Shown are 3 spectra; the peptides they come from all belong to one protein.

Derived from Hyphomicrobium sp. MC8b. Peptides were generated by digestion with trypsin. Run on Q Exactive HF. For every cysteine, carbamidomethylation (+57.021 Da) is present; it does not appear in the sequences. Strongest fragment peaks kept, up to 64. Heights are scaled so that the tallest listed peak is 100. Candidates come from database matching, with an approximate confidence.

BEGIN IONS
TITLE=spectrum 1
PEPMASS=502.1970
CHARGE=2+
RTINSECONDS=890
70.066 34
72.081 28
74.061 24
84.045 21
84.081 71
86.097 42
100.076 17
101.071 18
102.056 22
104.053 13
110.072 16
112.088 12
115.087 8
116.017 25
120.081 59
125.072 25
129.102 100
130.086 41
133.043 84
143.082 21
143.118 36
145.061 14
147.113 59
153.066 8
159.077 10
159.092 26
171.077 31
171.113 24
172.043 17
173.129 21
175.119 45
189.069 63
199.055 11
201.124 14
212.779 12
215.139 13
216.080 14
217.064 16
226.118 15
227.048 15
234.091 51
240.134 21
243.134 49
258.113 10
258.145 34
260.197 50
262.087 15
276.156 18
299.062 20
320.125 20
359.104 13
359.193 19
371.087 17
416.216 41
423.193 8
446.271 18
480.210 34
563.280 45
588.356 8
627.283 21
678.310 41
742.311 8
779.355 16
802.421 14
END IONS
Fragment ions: y1 +K 147.113; y2 +E 276.156; y3 +M(+15.99) 423.193; y4 +G 480.210; y5 +F 627.283; y6 +D 742.311; b2 +CT 262.087; y1-H2O 129.102; y1-NH3 130.086; y2-H2O 258.145; y3-CH4SO 359.193; y4-CH4SO 416.216; y5-CH4SO 563.280; y6-CH4SO 678.310; y7-CH4SO 779.355; b3-H2O 359.104; a1 133.043; a2 234.091; internal DFG 320.125; imm(T) 74.061; imm(E-H2O) 84.045; imm(K-NH3) 84.081; imm(E) 102.056; imm(M) 104.053; imm(F) 120.081
Best hit: CTDFGM(+15.99)EK (0.99)

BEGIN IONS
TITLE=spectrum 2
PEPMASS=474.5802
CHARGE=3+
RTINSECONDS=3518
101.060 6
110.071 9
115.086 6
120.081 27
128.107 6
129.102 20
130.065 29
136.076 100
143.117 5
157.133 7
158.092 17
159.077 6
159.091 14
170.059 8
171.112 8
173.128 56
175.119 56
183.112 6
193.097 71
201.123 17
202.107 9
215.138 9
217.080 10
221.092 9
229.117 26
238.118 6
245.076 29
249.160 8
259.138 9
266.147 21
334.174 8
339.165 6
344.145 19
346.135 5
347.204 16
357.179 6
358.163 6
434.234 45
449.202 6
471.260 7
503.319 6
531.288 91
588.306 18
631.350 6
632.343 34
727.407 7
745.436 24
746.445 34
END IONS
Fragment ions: y1 +R 175.119; y3 +AT 347.204; y4 +S 434.234; y5 +P 531.288; y5++ 266.147; b2 +GY 221.092; b3 +I 334.174; b4 +D 449.202; y1-NH3 158.092; y2-NH3 259.138; y7-H2O 727.407; a2 193.097; internal SA 159.077; internal ID-CO 201.123; internal IT 215.138; internal DE-CO 217.080; internal ID 229.117; internal DE 245.076; internal DEV 344.145; internal TPSA 357.179; internal IDE 358.163; imm(Y) 136.076
Best hit: GYIDEVITPSATR (0.99)

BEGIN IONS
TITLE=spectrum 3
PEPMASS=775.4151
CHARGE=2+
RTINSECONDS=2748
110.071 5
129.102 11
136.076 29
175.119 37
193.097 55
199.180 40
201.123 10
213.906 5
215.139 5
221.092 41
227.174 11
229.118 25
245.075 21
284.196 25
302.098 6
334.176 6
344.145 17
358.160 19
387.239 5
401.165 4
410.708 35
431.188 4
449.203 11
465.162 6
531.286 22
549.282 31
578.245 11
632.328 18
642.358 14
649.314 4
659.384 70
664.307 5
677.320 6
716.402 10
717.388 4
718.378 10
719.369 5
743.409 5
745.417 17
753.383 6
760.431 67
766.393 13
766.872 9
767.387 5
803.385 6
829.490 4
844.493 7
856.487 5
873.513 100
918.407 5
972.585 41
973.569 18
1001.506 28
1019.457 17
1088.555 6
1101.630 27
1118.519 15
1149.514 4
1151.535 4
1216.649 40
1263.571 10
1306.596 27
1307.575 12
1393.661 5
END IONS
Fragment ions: y6 659.384; y7 +T 760.431; y8 +I 873.513; y9 +V 972.585; y10 +E 1101.630; y11 +D 1216.649; b2 +GY 221.092; b3 +I 334.176; b4 +D 449.203; b5 +E 578.245; b6 +V 677.320; y1-H2O 129.102; y3-NH3 387.239; y6-NH3 642.358; y7-NH3 743.409; y8-NH3 856.487; b4-H2O 431.188; a2 193.097; internal ID-CO 201.123; internal IT 215.139; internal ID 229.118; internal DE 245.075; internal DEV 344.145; internal IDE 358.160; imm(Y) 136.076
Best hit: GYIDEVITPSATRK (0.99)

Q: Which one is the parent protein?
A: Propionyl-CoA carboxylase beta chain (SAMN04488557_1583, A0A1I7NCN1, Hyphomicrobium facile).

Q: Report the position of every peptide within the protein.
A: CTDFGMEK (59-66), GYIDEVITPSATR (471-483), GYIDEVITPSATRK (471-484).

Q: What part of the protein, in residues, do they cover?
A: They cover 4% of the protein, 22 of its 510 residues.